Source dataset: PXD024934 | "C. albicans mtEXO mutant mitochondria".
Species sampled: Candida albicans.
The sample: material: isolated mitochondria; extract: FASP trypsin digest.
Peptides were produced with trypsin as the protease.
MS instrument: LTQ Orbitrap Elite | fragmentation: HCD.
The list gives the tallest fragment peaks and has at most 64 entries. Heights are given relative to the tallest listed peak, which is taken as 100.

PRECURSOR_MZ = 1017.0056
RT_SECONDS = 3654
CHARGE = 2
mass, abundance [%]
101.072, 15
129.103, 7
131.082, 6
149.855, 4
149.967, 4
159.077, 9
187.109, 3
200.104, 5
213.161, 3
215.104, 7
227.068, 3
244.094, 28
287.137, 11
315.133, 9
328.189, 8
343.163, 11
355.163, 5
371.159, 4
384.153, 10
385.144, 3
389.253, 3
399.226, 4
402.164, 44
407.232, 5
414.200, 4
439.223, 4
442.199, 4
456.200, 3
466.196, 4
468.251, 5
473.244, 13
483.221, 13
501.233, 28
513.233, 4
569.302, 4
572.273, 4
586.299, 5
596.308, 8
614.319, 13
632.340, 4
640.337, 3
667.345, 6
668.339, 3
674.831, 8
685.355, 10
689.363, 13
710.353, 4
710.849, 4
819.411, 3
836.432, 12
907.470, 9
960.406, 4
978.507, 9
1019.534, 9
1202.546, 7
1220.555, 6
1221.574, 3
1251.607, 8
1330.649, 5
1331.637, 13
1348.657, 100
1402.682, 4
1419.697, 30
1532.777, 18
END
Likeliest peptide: SAQDVLAPGSEAAFGNENKK (99%)
Modifications: none; Formula: C86H137N25O32; Monoisotopic mass: 2031.9861 Da; Backbone bonds with an ion: 13 of 19; Protein match: Tom22p (TOM22, Q59LZ9); Measured neutral mass: 2031.997 Da
What each peak is: y13 (1348.657) | b4 (402.164) | y14 (1419.697) | b5 (501.233) | int QD (244.094) | y15 (1532.777) | imm Q (101.072) | b6 (614.319) | y6 (689.363) | b5-H2O (483.221) | y13-NH3 (1331.637) | y7 (836.432) | b3 (287.137) | int QDV (343.163) | b7 (685.355) | b4-H2O (384.153) | y9 (978.507) | y8 (907.470) | int AQD (315.133) | b2 (159.077) | b6-H2O (596.308) | y12 (1251.607) | y13 2+ (674.831) | int DVL (328.189) | int DV (215.104) | y1-H2O (129.103) | a2 (131.082) | b7-H2O (667.345) | y13-H2O (1330.649) | int AQ (200.104) | int PGSEAA (513.233) | y14 2+ M+1 (710.849) | int DVLA (399.226) | y5 (632.340) | y14 2+ (710.353) | int PGSEA (442.199) | int PGSE (371.159) | int AQDV (414.200) | int VL (213.161) | y3 (389.253) | int DV-CO (187.109) | y7-NH3 (819.411)